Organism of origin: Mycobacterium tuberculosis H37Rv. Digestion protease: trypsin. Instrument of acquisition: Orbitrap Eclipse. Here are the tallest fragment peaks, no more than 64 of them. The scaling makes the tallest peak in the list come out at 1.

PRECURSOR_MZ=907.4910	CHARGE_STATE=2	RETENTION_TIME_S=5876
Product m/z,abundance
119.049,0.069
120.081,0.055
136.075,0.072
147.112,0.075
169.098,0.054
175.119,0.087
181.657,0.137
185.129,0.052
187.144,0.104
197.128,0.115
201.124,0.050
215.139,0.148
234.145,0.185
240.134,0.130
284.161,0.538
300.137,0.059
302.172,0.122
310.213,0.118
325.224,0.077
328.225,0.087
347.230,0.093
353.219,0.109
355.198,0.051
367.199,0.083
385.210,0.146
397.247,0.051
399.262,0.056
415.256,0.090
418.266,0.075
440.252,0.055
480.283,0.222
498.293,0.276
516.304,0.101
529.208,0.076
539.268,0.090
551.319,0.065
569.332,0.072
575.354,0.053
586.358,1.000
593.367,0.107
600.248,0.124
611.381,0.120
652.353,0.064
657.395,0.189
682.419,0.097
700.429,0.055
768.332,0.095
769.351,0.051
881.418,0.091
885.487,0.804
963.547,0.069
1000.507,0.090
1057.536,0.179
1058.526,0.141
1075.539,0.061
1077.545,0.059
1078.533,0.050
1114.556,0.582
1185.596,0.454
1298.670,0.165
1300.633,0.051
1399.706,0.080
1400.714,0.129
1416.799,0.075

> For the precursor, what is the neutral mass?
1812.967 Da, which is the difference m/z − 1.00728 multiplied by 2.

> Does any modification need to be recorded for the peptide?
No modifications to list.

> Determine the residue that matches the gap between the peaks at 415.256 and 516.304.
With a residue mass of 101.048, threonine (T) matches the gap of 101.048.

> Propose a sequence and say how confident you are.
STLLTLAGGDPMAPAAISK (prob. 98%)

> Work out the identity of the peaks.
{"y1+": 147.112, "y2+": 234.145, "y3+": 347.230, "y4+": 418.266, "y6+": 586.358, "y7+": 657.395, "y9+": 885.487, "y10+": 1000.507, "y11+": 1057.536, "y12+": 1114.556, "y13+": 1185.596, "y14+": 1298.670, "b3+": 302.172, "b4+": 415.256, "b5+": 516.304, "b7+": 700.429, "y6-NH3+": 569.332, "b3-H2O+": 284.161, "b4-H2O+": 397.247, "b5-H2O+": 498.293, "b6-H2O+": 611.381, "b7-H2O+": 682.419, "AP internal": 169.098, "LA internal": 185.129, "TL-CO internal": 187.144, "TL-H2O internal": 197.128, "IS internal": 201.124, "TL internal": 215.139, "APA internal": 240.134, "PMA internal": 300.137, "TLL-H2O internal": 310.213, "TLL internal": 328.225, "PAAI internal": 353.219, "LTLA internal": 399.262, "PAAIS internal": 440.252, "PMAPAA internal": 539.268}

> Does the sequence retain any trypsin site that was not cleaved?
No missed sites.